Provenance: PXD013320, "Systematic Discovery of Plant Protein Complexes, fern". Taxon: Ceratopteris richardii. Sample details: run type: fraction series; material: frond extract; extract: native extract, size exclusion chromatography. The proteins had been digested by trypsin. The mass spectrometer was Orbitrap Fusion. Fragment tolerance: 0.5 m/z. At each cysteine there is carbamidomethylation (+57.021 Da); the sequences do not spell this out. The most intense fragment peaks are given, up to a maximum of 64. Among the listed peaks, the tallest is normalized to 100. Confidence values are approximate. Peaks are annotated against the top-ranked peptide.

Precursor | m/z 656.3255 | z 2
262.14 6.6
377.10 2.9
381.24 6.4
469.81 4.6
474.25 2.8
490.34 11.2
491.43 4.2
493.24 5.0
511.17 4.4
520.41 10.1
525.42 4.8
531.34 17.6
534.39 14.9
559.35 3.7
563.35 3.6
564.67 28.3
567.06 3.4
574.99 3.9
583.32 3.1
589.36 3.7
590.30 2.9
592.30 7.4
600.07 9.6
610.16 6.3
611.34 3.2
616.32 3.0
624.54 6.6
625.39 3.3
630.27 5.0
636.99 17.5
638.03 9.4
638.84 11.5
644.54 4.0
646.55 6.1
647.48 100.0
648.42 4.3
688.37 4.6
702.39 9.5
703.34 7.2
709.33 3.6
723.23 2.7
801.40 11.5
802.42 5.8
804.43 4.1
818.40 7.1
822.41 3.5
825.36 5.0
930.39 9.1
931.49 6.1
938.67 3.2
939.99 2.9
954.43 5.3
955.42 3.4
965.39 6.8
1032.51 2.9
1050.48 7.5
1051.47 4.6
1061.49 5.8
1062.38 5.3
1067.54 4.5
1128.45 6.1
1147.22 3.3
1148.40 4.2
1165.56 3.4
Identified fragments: y2 262.14, y3 377.10, y4 490.34, y4 isotope 491.43, b4-H2O 493.24, b4 511.17, y9 2+ 534.39, y5 589.36, b5 610.16, b5 isotope 611.34, precursor-H2O 2+ 647.48, y6 702.39, b6 723.23, y7 801.40, y7 isotope 802.42, b7-H2O 804.43, b7 822.41, b9-H2O 1032.51, b9 1050.48, b9 isotope 1051.47, y9 1067.54
Peptide call: EDEHVIVLDDK - 99%
Molecular formula: C56H90N14O22; Calculated monoisotopic mass: 1310.6354 Da; Matched intensity: 44%; Protein's organism: Ceratopteris richardii; Measured neutral mass: 1310.636 Da